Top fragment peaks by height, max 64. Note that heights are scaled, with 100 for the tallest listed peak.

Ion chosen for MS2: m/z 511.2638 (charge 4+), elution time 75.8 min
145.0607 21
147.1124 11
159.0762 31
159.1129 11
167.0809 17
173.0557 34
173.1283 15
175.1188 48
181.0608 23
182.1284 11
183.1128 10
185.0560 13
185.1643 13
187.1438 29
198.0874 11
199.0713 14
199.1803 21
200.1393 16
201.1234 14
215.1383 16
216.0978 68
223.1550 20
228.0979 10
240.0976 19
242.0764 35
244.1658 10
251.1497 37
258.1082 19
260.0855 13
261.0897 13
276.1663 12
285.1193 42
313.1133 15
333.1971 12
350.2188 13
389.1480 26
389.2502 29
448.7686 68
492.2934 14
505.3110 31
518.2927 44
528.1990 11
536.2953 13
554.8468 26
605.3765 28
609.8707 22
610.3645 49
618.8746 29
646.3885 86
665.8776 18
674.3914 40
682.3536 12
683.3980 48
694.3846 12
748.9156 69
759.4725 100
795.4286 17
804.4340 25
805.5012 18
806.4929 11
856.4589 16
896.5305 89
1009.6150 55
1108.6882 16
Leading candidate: GDSASQMEQVLHLKELTR (99%)
Mass error: -0.1 ppm | Explained intensity: 77% | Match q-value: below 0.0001 | Protein: Serpin B7 (SERPINB7, A0A9L0RQL7) | Order taken from the database: G1-D2, S5-Q6
Assigned peaks: y1 = 175.1188 | y2 = 276.1663 | y3 = 389.2502 | y4 = 518.2927 | y5 = 646.3885 | y6 = 759.4725 | y7 = 896.5305 | y7(2+) = 448.7686 | y8 = 1009.6150 | y8(2+) = 505.3110 | y9 = 1108.6882 | y9(2+) = 554.8468 | y10(2+) = 618.8746 | y11(2+) = 683.3980 | y12(2+) = 748.9156 | y14(2+) = 856.4589 | b2 = 173.0557 | b3 = 260.0855 | y10-18(2+) = 609.8707 | y10-17(2+) = 610.3645 | y11-18(2+) = 674.3914 | y13-17(2+) = 804.4340 | b3-18 = 242.0764 | b4-18 = 313.1133 | b6-18 = 528.1990 | a2 = 145.0607 | int(SA) = 159.0762 | int(LT-28) = 187.1438 | int(SQ-18) = 198.0874 | int(LT) = 215.1383 | int(SQ) = 216.0978 | int(LH-28) = 223.1550 | int(EQ-18) = 240.0976 | int(LH) = 251.1497 | int(EQ) = 258.1082 | int(ME) = 261.0897 | int(VLH) = 350.2188 | int(QME) = 389.1480

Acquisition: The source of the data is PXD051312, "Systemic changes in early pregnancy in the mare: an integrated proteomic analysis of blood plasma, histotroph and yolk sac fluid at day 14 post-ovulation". The specimen is from Equus caballus. Digestion of the proteins employed trypsin. Dissociation method: HCD.